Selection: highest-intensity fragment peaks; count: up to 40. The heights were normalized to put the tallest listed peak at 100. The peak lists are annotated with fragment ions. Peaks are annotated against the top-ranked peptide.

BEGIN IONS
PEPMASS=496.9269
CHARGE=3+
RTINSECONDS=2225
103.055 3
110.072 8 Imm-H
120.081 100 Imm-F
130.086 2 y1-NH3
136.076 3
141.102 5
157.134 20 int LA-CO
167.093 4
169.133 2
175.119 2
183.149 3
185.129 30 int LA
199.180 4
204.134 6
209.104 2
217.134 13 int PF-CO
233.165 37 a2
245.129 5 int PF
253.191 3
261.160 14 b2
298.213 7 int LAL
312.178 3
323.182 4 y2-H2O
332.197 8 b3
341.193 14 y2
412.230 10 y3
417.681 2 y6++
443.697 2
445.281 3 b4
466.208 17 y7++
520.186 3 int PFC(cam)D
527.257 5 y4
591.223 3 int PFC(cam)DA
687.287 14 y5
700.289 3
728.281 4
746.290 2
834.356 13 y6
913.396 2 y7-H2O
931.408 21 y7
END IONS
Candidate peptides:
#1 FLALLPFC(cam)DAH(cam)K, 60%
#2 FLALLPFC(cam)DAHK(cam), 10%

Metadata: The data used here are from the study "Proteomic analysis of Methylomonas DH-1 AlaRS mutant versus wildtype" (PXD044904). The analysed material came from Methylomonas sp. Sample conditions: strain: DH-1; material: cells; medium: nitrate mineral salts medium with 20% methane. Peptides were generated by digestion with trypsin. Data were collected with HCD fragmentation on Q Exactive Plus.